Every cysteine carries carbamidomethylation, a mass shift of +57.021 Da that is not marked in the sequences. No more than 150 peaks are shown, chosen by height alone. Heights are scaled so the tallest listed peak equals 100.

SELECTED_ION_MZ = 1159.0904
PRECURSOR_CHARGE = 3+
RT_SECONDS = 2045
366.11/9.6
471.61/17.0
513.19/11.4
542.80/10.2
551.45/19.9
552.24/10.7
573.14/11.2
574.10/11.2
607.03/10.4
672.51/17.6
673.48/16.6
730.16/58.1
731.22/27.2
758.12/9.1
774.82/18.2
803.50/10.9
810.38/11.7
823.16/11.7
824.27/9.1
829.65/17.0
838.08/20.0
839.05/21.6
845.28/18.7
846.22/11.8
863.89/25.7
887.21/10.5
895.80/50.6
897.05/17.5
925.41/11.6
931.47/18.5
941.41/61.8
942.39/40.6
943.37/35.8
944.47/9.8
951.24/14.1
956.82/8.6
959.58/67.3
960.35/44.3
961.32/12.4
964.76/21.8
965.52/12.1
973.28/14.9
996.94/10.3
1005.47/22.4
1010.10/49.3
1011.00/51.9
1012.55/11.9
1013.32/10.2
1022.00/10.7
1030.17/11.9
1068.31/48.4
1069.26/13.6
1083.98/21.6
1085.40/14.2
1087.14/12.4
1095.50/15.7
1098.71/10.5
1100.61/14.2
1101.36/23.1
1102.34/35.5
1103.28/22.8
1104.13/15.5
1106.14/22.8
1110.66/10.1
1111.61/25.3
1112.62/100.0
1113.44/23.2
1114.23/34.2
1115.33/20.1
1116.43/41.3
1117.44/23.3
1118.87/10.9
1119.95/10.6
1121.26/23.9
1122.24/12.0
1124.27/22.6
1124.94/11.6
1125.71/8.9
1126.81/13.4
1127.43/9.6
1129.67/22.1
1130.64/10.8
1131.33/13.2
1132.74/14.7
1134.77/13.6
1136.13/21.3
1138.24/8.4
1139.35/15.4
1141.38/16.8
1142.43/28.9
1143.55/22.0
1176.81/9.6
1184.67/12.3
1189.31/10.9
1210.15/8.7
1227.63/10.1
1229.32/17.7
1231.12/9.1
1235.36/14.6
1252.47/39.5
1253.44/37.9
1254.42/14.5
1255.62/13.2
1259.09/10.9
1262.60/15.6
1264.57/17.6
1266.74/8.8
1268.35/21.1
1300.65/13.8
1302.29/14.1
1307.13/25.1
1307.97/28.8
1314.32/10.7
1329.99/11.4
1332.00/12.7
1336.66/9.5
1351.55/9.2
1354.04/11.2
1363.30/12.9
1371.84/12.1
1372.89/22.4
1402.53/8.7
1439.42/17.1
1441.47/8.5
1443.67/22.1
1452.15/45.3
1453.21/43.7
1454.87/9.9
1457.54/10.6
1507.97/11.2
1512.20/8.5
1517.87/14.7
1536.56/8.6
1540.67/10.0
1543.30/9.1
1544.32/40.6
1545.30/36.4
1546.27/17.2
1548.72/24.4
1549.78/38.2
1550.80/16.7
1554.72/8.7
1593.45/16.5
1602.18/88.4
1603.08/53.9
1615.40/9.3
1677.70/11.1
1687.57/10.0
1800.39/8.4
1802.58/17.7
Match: CLNGQCECDDGFTGADCGDLQCPN[Deamidated]GCSGHGR
Reliability: probable, 90%
Alternative assignments: none found
Modified residues: deamidation on N24 | Monoisotopic mass: 3474.2482 Da | Error: +0.3 ppm | Matched intensity: 23% | Bonds covered: 13 of 30 | From protein: Tenascin (Tnc, Q80YX1) | Residues: 387-417 | Measured neutral mass: 3474.249 Da | Order not shown by the fragments: C1-L2, G4-Q5, C6-C8, F12-T13, D16-Q21, C22-P23, G25-C26, S27-R31
Peak identities:
y5 513.19
b5 573.14
y7 730.16
y7+i 731.22
y8 845.28
y8+i 846.22
y16^2 895.80
y17^2 931.47
y18^2 959.58
y29^3 1068.31
y20^2 1083.98
y10 1102.34
y10+i 1103.28
y21^2 1112.62
y23^2 1227.63
b10-NH3 1235.36
b10 1252.47
b10+i 1253.44
y26^2 1452.15
y28^2 1544.32

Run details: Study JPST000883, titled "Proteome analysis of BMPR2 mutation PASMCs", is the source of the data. Sample species: Mus musculus. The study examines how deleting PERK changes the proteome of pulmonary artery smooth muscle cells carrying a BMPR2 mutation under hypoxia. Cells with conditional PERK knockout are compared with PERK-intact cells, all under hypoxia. Experimental condition: material: pulmonary artery smooth muscle cells; genotype: BMPR2 mutant, PERK conditional knockout; treatment: hypoxia. Enzyme used for proteolysis: trypsin. The data come from Orbitrap Fusion ETD. Expect fragment mass errors of up to 0.5 m/z.